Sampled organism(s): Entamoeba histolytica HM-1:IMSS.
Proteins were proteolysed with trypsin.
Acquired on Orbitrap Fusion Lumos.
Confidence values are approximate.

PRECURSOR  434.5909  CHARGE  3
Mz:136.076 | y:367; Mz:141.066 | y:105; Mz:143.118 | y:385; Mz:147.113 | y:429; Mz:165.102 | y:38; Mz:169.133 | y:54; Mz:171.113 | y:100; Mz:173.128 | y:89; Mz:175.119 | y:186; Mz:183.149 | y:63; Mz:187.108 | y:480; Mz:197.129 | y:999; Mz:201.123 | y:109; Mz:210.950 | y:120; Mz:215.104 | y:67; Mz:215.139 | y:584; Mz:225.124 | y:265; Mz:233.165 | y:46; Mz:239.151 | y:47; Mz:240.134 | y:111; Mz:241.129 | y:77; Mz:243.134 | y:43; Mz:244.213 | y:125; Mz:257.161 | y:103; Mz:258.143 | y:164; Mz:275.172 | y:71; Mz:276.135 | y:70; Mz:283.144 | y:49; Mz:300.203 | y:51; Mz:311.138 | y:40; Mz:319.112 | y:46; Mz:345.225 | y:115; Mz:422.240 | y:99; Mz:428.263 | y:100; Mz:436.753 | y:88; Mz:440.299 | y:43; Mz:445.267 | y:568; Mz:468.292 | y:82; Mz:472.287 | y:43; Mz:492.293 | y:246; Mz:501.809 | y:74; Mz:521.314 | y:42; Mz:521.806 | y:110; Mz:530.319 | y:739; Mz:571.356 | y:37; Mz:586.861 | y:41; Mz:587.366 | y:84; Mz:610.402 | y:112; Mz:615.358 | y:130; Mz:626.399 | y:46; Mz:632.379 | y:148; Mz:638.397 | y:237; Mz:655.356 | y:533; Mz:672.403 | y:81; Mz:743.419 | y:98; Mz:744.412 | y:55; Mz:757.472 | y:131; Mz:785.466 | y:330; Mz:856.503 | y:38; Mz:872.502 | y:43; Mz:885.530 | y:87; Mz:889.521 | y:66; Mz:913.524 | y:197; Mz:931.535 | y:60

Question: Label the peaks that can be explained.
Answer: 147.113 is y1 +K, 275.172 is y2 +Q, 422.240 is y3 +F, 632.379 is y5 +PI, 889.521 is y7 +TR, 445.267 is y7++, 501.809 is y8++ +L, 530.319 is y9++ +G, 586.861 is y10++ +L, 243.134 is b2 +EL, 257.161 is y2-H2O, 258.143 is y2-NH3, 872.502 is y7-NH3, 436.753 is y7-NH3++, 521.314 is y9-H2O++, 521.806 is y9-NH3++, 225.124 is b2-H2O, 215.139 is a2, 428.263 is int. GLTR, 468.292 is int. LTRP

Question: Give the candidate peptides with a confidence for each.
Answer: ELGLTRPIFQK (confident)